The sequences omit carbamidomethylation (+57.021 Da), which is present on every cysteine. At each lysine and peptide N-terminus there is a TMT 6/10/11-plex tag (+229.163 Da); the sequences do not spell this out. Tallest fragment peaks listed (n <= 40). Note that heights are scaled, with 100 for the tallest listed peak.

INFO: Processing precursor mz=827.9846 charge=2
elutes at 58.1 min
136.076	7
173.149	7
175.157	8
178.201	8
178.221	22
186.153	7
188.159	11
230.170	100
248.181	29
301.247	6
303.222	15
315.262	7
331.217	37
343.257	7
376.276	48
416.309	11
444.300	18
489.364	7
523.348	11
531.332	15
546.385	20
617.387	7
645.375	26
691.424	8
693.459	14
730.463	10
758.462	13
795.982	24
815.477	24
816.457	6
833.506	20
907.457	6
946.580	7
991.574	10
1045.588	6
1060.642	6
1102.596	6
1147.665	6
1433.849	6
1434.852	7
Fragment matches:
230.170  cleaved tag
303.222  a1
331.217  b1
376.276  y1
416.309  a2
444.300  b2
489.364  y2
531.332  b3
546.385  y3
645.375  b4
693.459  y4
730.463  a5
758.462  b5
795.982  p-CH4SO^2+
815.477  b6
833.506  y6-CH4SO
1045.588  b8-CH4SO
1147.665  y9-CH4SO
Top candidate: TISNLGM[Oxidation]FGIK, almost certain, 99%
Chemical formula: C69[13C]8H129N15[15N]2O20S; Calculated monoisotopic mass: 1653.9530 Da; Share of listed intensity explained: 68%; Backbone bonds with an ion: 10 of 10; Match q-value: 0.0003; Protein match: Dihydrolipoyllysine-residue acetyltransferase component of pyruvate dehydrogenase complex, mitochondrial (Dlat, Q8BMF4); Protein positions: 559-569; Species: Mus musculus; Specificity: one end was not made by the enzyme

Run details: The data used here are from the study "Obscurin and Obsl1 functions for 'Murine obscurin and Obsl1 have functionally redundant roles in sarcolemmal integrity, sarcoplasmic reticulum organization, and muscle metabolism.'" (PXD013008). The analysed material came from Mus musculus. Experimental condition: run type: fraction series; material: soleus muscle. The peptides come from proteins digested with trypsin. Instrument: LTQ Orbitrap Elite; fragmentation: HCD.